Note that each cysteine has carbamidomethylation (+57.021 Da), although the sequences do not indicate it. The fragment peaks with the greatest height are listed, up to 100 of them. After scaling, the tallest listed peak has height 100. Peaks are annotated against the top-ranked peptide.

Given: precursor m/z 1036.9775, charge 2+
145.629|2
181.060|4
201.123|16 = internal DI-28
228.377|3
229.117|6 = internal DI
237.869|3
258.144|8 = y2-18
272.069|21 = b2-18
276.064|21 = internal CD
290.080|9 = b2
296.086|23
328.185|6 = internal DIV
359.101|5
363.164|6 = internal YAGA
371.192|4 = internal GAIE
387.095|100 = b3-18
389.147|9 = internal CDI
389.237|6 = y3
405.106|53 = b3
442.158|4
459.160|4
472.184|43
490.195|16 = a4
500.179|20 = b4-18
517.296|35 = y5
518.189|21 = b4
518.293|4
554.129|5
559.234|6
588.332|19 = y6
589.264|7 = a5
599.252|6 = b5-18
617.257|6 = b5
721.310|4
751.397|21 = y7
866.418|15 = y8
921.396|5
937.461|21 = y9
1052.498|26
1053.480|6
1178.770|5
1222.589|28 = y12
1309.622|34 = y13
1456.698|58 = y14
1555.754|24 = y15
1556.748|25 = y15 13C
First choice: ECDIVFSGLDADYAGAIEK (prob. 0.99)
Modifications: only the fixed ones; Chemical formula: C90H137N21O33S; Monoisotopic mass: 2071.9408 Da; Mass error: -0.2 ppm; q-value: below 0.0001; Taxon: Saccharomyces cerevisiae; Measured neutral mass: 2071.940 Da; Order not fixed by the main ion series: E1-C2, G8-D10, G15-A16, I17-K19

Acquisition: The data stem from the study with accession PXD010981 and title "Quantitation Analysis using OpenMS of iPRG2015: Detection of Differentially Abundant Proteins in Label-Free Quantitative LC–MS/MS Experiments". The material is from Saccharomyces cerevisiae. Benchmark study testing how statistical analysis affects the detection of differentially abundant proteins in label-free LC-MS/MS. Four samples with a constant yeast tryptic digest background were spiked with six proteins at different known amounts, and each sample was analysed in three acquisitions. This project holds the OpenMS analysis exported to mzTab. The sample: strain: S288c (ATCC 204508); material: tryptic digest of whole cells with spiked-in protein digests; spike-in mixture: sample 1. Proteins were cut into peptides with trypsin. Measured on Q Exactive (HCD).